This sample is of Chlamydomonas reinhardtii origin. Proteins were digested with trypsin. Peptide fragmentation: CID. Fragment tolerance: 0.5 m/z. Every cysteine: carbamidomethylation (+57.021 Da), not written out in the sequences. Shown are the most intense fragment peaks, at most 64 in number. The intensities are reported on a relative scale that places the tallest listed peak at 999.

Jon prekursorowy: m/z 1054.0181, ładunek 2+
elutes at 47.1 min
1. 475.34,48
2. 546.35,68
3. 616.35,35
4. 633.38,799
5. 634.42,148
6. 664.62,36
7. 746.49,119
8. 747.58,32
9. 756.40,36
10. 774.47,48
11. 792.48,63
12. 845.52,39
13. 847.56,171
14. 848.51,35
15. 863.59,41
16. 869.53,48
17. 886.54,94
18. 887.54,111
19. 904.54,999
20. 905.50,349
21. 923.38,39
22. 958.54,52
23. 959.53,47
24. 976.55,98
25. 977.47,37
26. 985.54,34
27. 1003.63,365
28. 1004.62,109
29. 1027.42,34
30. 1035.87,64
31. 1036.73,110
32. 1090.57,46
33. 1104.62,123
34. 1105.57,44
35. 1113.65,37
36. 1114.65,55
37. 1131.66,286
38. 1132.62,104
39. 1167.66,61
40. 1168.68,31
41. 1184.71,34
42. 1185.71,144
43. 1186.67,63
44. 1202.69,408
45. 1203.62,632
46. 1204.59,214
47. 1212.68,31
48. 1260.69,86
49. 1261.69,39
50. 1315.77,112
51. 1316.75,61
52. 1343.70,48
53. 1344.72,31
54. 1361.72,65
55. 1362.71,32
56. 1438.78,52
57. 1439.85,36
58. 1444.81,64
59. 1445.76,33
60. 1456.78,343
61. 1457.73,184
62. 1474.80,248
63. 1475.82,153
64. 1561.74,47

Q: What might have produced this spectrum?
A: MISTTEEIAQVGTISANGER - 0.99

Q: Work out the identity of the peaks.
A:
- y4+, 475.34
- y5+, 546.35
- y6-NH3+, 616.35
- y6+, 633.38
- y6+ 13C, 634.42
- y7+, 746.49
- y7+ 13C, 747.58
- b7-H2O+, 774.47
- b7+, 792.48
- y8+, 847.56
- y8+ 13C, 848.51
- y9-H2O+, 886.54
- b8-H2O+ or y9-NH3+, 887.54
- y9+, 904.54
- b9-H2O+, 958.54
- b9+, 976.55
- b9+ 13C, 977.47
- y10-H2O+, 985.54
- y10+, 1003.63
- y10+ 13C, 1004.62
- b10+, 1104.62
- b10+ 13C, 1105.57
- y11-H2O+, 1113.65
- y11-NH3+, 1114.65
- y11+, 1131.66
- y11+ 13C, 1132.62
- y12-H2O+, 1184.71
- b11-H2O+ or y12-NH3+, 1185.71
- y12+, 1202.69
- b11+, 1203.62
- b11+ 13C, 1204.59
- b12+, 1260.69
- b12+ 13C, 1261.69
- y13+, 1315.77
- y13+ 13C, 1316.75
- b13-H2O+, 1343.70
- b13+, 1361.72
- b13+ 13C, 1362.71
- y14+, 1444.81
- y14+ 13C, 1445.76
- b14-H2O+, 1456.78
- b14-H2O+ 13C, 1457.73
- b14+, 1474.80
- b14+ 13C, 1475.82
- b15+, 1561.74

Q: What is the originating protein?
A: Mitochondrial chaperonin 60 (cpn60C, I2FKQ9), residues 164 to 183.

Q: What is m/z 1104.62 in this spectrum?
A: The ion at m/z 1104.62 is b10+, corresponding to the first 10 residues (MISTTEEIAQ), charge 1+.

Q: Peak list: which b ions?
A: b7, b9, b10, b11, b12, b13, b14 and b15.

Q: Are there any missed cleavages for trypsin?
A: Missed cleavages: none.